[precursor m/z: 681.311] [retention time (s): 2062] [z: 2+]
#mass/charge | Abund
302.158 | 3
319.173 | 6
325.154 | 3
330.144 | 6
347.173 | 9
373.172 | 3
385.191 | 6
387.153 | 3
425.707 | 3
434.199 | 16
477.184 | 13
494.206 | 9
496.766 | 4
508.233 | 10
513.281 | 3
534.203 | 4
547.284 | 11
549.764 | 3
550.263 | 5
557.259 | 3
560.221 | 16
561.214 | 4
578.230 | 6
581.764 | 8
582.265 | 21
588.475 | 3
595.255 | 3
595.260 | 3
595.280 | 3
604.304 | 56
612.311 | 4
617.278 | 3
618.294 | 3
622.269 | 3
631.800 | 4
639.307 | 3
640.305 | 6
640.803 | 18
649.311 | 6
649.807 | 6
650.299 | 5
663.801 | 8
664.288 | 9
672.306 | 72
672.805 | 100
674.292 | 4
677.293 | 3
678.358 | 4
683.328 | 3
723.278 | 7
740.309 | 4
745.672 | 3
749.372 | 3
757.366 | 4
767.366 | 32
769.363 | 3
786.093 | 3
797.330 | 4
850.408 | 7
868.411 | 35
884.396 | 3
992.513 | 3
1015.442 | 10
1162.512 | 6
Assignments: y3 319.173 | y4 434.199 | y5 547.284 | y6 604.304 | y7 767.366 | y8 868.411 | y9 1015.442 | y9^2 508.233 | y10 1162.512 | y10^2 581.764 | y11^2 617.278 | b3 347.173 | b4 494.206 | b5 595.255 | y8-H2O 850.408 | y8-H2O^2 425.707 | y10-CH4SO^2 549.764 | b3-NH3 330.144 | b4-NH3 477.184 | b5-NH3 578.230 | b6-H2O 740.309 | b7-H2O 797.330 | precursor-CH4SO^2 649.311 | precursor-H2O^2 672.306 | precursor-NH3^2 672.805 | int. IDGS 373.172 | precursor-CH4SO^2+i 649.807
Assignment: QAFM(+15.99)TYGIDGSR
Match probability: 99%
PTMs: oxidation on M4; Formula: C58H88N16O20S; Calculated monoisotopic mass: 1360.6082 Da; Share of listed intensity explained: 71%; Backbone bonds with an ion: 9 of 11; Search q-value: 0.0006; Measured neutral mass: 1360.607 Da

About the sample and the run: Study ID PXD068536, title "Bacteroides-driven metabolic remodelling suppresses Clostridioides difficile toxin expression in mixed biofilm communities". The sample was taken from Phocaeicola dorei CL02T00C15. The study asks how Bacteroides species change Clostridioides difficile toxin expression in mixed biofilms. Proteomics compares Phocaeicola (Bacteroides) dorei biofilms grown alone with biofilms co-cultured with C. difficile, three biological replicates each. Protein digestion was performed with trypsin. What were the spectra measured on? timsTOF Pro.